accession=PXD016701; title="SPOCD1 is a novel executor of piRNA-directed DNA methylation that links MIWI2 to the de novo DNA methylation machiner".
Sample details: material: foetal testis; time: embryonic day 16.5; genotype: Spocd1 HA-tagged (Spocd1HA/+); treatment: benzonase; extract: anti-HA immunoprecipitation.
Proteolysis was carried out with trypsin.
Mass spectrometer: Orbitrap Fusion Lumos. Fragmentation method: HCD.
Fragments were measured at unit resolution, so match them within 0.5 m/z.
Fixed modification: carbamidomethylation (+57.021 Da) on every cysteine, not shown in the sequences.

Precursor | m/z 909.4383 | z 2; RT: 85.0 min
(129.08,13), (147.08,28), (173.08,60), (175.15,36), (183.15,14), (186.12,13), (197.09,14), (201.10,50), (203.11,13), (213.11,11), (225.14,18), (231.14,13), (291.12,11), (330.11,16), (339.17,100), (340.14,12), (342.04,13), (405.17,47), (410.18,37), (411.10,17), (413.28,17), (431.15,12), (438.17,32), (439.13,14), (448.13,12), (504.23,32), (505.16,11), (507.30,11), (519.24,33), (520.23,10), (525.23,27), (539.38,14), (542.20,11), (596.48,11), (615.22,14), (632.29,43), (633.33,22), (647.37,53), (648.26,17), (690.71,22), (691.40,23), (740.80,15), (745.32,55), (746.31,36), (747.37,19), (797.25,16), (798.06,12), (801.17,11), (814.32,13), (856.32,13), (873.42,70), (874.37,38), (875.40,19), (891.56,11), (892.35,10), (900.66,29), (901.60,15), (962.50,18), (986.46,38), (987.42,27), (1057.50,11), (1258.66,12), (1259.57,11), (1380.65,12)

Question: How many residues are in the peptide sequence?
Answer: Its length is 16 residues.

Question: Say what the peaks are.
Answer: y1 (175.15), a2 (197.09), b2 (225.14), b3 (339.17), a4 (410.18), y3-NH3 (431.15), b4 (438.17), y3 (448.13), b5-H2O (507.30), y4 (519.24), y4 isotope (520.23), b5 (525.23), y9 2+ (539.38), y5 (647.37), y5 isotope (648.26), y12 2+ (690.71), b8 (856.32), y7 (875.40), p-H2O 2+ (900.66), y8 (962.50), y12 (1380.65)

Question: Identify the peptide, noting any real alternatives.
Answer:
  [-17.0265]-QINVSTDDSEVKACLR (firm)